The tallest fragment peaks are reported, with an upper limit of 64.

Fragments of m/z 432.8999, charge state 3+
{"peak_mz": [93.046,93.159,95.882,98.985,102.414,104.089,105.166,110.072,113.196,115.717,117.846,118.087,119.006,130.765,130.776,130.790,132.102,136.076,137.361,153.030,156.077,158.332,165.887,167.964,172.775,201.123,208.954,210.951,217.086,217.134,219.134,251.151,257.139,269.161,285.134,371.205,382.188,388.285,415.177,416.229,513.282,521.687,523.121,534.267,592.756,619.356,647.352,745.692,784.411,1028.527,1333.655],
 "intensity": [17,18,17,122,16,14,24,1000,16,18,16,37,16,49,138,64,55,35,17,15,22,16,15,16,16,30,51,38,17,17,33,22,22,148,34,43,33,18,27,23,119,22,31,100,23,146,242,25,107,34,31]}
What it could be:
1) DRVYIHPFHL [very strong, 99%]
Calculated monoisotopic mass: 1295.6775 Da
Precursor mass error: +0.3 ppm
Explained intensity: 67%
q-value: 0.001
Protein match: Angiotensinogen (AGT, P01019)
Position in protein: 25-34
Species: Homo sapiens
Neutral mass: 1295.678 Da
What each peak is: 132.102 [y1] | 269.161 [y2] | 416.229 [y3] | 513.282 [y4] | 371.205 [b3] | 534.267 [b4] | 647.352 [b5] | 784.411 [b6] | 1028.527 [b8] | 251.151 [y2-H2O] | 619.356 [a5] | 257.139 [int. FH-CO] | 285.134 [int. FH] | 382.188 [int. HPF] | 110.072 [imm(H)] | 136.076 [imm(Y)]

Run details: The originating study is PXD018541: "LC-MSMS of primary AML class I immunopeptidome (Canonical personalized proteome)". Sampled organism(s): Homo sapiens. Experimental condition: material: leukemic blasts; clinical group: acute myeloid leukemia; extract: MHC class I peptides. The peptides were not produced by a protease digestion step. What were the spectra measured on? Q Exactive HF.